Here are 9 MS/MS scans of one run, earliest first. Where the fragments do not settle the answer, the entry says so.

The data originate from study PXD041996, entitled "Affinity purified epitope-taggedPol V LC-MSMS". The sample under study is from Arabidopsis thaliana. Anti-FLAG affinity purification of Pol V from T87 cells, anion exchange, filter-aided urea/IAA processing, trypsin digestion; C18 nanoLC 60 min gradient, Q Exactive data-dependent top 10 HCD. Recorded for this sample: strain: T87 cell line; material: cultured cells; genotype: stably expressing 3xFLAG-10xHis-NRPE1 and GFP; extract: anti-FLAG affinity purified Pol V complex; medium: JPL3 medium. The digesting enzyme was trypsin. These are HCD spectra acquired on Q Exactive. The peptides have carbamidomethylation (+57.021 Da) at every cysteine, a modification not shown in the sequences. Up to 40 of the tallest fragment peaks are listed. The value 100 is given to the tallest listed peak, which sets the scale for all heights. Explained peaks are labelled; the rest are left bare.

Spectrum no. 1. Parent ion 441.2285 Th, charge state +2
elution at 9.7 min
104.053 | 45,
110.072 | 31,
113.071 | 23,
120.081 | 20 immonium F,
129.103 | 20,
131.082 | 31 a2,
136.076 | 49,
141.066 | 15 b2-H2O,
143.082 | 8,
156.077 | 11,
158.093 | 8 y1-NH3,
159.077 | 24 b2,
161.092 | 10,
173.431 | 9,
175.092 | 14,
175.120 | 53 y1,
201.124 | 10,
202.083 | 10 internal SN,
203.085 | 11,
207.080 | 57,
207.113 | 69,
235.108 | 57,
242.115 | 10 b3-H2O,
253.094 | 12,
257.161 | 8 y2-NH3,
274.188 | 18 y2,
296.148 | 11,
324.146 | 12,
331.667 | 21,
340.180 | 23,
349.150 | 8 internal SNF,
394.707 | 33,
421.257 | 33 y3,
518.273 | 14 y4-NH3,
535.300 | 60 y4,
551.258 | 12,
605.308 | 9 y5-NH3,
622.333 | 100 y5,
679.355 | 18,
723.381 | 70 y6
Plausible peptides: {"GTTSNFVR": 0.99}
Termini: one end was not made by the enzyme

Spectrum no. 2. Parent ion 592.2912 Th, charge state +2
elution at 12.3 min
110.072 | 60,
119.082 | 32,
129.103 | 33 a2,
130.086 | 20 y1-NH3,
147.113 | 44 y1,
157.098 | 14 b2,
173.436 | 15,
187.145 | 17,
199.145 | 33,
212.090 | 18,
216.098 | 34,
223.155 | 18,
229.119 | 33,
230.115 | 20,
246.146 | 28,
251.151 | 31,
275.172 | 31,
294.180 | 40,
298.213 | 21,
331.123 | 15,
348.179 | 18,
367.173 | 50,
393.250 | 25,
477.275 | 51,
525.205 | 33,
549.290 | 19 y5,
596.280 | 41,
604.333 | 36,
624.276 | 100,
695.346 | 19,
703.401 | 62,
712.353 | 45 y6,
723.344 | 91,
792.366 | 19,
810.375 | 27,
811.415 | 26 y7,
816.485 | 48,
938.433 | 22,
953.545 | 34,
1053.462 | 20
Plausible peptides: {"VGSEVYSSEVK": 0.85, "none of these": 0.15}
Termini: one end was not made by the enzyme

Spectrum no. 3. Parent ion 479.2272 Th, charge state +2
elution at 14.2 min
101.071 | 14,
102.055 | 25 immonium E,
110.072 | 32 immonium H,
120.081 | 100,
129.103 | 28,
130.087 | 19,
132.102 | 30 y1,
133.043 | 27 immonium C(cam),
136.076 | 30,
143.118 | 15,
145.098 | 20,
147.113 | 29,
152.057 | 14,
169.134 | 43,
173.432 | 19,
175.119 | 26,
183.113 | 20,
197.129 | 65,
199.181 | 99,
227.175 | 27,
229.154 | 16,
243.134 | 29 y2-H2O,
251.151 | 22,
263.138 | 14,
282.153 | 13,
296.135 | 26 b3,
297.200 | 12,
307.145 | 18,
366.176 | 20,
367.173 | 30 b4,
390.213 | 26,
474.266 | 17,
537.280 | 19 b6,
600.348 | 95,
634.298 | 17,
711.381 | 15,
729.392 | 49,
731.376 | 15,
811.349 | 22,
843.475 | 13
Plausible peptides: {"SAHALGCEL": 0.75, "none of these": 0.25}

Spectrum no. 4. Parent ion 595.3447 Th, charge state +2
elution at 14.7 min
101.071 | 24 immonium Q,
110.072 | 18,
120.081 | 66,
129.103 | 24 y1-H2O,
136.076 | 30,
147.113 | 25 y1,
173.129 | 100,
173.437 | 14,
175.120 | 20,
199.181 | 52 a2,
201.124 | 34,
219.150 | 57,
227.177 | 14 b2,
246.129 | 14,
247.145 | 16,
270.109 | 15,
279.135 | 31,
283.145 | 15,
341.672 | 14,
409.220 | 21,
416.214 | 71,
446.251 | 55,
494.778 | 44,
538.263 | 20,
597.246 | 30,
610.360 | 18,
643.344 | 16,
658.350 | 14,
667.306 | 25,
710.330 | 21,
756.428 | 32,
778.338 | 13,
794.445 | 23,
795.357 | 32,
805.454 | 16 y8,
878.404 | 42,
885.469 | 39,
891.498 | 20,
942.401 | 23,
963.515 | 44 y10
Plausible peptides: {"ILGTGTSQSVVK": 0.60, "none of these": 0.40}

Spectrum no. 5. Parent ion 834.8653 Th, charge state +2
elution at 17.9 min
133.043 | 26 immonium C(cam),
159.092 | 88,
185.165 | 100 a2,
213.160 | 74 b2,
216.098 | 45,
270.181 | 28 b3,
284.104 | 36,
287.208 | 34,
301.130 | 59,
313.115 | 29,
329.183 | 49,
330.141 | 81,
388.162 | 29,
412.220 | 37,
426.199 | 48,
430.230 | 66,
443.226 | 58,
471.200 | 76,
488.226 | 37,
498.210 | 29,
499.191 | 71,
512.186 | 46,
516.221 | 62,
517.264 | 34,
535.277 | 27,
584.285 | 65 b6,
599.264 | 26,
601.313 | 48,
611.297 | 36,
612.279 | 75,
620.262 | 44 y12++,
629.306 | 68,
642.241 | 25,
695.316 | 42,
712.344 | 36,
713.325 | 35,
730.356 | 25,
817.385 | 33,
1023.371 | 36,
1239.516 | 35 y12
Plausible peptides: {"IVGCPGGEGEDEHDVV": 0.70, "none of these": 0.30}

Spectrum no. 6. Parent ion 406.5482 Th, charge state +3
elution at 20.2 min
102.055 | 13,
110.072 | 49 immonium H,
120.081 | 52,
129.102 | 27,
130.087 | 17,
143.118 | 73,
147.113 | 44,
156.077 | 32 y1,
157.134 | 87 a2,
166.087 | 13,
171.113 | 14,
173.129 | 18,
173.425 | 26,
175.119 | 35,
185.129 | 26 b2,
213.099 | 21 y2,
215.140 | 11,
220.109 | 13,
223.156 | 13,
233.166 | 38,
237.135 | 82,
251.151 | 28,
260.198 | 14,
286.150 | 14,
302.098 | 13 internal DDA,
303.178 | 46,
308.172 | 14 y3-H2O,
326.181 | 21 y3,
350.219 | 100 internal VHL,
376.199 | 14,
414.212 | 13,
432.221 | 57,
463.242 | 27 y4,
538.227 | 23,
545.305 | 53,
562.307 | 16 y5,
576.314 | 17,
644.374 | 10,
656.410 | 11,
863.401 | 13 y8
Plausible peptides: {"ALAVDDAVHLGH": 0.99}
Termini: one end was not made by the enzyme

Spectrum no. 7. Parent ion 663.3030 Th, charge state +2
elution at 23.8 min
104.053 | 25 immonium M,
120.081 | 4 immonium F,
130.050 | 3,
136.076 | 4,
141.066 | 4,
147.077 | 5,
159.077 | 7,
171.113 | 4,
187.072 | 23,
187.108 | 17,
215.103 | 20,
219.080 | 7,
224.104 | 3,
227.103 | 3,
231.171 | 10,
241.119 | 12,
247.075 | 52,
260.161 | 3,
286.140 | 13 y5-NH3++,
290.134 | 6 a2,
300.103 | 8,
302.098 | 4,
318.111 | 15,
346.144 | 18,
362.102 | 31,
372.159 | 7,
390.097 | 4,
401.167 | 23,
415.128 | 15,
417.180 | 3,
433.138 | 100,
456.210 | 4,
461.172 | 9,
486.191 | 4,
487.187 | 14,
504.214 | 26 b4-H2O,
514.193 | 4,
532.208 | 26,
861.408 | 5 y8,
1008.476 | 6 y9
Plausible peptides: {"MWFGESEANVR": 0.60, "none of these": 0.40}

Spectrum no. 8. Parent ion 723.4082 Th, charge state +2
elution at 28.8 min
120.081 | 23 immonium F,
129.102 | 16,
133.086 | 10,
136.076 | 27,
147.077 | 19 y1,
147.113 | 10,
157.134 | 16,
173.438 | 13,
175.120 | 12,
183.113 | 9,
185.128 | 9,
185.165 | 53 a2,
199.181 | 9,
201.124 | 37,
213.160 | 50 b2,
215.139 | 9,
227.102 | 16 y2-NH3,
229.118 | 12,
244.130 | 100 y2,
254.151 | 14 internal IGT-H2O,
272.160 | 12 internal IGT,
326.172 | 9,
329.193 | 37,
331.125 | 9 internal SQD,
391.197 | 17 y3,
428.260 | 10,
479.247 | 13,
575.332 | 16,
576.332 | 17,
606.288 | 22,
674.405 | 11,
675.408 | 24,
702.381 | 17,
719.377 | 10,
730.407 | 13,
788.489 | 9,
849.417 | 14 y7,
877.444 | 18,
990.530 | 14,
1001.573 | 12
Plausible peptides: {"LVIGTLSQDKFPQ": 0.65, "none of these": 0.35}

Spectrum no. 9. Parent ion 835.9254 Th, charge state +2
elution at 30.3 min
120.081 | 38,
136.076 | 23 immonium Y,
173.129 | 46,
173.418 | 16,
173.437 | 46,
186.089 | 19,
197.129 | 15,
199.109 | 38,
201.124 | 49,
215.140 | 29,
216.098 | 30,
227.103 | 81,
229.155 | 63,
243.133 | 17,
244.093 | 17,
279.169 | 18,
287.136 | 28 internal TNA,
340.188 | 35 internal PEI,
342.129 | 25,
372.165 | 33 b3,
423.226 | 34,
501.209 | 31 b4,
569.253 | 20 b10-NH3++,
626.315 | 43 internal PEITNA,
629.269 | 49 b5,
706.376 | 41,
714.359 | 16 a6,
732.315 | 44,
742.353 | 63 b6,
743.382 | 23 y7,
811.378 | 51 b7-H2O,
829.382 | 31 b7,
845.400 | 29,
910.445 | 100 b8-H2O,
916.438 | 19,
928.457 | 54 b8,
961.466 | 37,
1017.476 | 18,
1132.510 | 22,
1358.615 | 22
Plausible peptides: {"AYHEQLSVPEITNAV": 0.90}
Termini: one end was not made by the enzyme